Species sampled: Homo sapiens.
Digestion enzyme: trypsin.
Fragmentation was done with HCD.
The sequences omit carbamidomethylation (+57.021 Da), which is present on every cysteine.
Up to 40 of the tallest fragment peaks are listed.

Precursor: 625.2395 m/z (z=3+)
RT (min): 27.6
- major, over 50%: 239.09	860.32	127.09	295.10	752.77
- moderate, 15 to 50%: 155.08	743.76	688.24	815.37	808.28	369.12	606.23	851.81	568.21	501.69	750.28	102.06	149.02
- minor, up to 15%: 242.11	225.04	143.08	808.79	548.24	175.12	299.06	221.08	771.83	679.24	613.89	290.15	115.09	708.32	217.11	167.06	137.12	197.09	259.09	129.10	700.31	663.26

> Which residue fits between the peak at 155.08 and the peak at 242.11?
A gap of 87.03 fits serine (S), residue mass 87.03.

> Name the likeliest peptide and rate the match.
GPSQEEEDN[+0.9840]HSDEEDR (high, 99%)

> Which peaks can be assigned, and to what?
860.32 -> y14²⁺ | 127.09 -> a2 | 752.77 -> y12²⁺ | 155.08 -> b2 | 743.76 -> y12-H2O²⁺ | 688.24 -> y11²⁺ | 808.28 -> y13-NH3²⁺ | 606.23 -> b11²⁺ | 851.81 -> y14-NH3²⁺ | 501.69 -> y8²⁺ | 750.28 -> y6 | 102.06 -> imm E | 242.11 -> b3 | 548.24 -> y4 | 175.12 -> y1 | 679.24 -> y11-H2O²⁺ | 290.15 -> y2 | 259.09 -> internal EE | 663.26 -> y5

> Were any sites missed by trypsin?
Zero missed sites.